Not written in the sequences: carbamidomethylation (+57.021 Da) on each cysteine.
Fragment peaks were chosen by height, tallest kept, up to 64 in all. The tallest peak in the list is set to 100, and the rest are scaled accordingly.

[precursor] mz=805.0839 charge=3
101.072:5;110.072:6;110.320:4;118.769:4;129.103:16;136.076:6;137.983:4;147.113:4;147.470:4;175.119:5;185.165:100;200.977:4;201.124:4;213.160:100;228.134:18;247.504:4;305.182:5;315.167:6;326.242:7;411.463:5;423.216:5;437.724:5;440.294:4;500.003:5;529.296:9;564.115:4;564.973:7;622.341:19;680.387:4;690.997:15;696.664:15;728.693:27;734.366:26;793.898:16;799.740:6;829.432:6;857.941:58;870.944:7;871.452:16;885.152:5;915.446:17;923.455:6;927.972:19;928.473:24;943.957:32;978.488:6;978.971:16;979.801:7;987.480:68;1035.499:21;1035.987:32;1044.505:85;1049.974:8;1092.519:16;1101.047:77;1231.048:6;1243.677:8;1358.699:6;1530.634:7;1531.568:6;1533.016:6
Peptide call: LVINSGN[Deamidated]GAVEDRKPSGLNGEASK
Confidence: confident
Modifications: deamidation on N7
Explained intensity: 74%
Taxon: Homo sapiens
Measured neutral mass: 2412.230 Da
Labelled peaks:
- 129.10: y1-H2O
- 147.11: y1
- 185.17: a2
- 213.16: b2
- 228.13: IN internal
- 305.18: y3
- 315.17: INS internal
- 326.24: b3
- 440.29: b4
- 622.34: y12(2+)
- 734.37: y22(3+)
- 793.90: y15(2+)
- 829.43: y16(2+)
- 857.94: y17(2+)
- 915.45: y18(2+)
- 943.96: y19(2+)
- 978.49: y20-H2O(2+)
- 978.97: y20-NH3(2+)
- 987.48: y20(2+)
- 1035.50: y21-H2O(2+)
- 1035.99: y21-NH3(2+)
- 1044.51: y21(2+)
- 1092.52: y22-NH3(2+)
- 1101.05: y22(2+)
- 1243.68: y12
- 1358.70: y13

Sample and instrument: The sample analysed here came from Homo sapiens. The protease here was trypsin. The experiment used HCD for fragmentation.